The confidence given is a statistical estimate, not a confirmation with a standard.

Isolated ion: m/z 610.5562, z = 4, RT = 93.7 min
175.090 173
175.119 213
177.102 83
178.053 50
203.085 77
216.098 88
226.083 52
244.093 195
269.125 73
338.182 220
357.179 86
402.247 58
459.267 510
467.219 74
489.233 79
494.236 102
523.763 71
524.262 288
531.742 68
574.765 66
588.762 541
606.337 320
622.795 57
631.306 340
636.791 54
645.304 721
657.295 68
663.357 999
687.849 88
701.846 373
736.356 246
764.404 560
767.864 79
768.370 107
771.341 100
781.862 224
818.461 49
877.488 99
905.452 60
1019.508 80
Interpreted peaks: y1+ +R (175.12), y3+ +NL (402.25), y4+ +G (459.27), y5+ +F (606.34), y6+ +G (663.36), y7+ +T (764.40), y8+ +L (877.49), b2+ +NE (244.09), b3+ +I (357.18), b4+ +H (494.24), b5+ +Y (657.30), b6+ +N (771.34), b9++ +PHG (531.74), b10++ +N (588.76), b11++ +I (645.30), b12++ +L (701.85), b13++ +C[+57.0215] (781.86), y9-H2O+ (1019.51), b2-H2O+ (226.08), b11-NH3++ (636.79), a2+ (216.10)
First choice: NEIHYNPHGNILC[+57.0215]LTGFGNLR
Probability correct: 0.99
Modified residues: carbamidomethylation on C13 | Chemical formula: C107H163N33O31S | Calculated mass: 2438.1913 Da | Error: +1.8 ppm | Backbone bonds with an ion: 16 of 20 | Protein: Eukaryotic translation initiation factor 2A (NEMVEDRAFT_v1g243561, A7S8G4) | Location: 318-338 | Measured neutral mass: 2438.196 Da

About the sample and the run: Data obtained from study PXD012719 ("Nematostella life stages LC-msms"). This one is from Nematostella vectensis. The proteins had been digested by trypsin. Instrument: Q Exactive; fragmentation: HCD.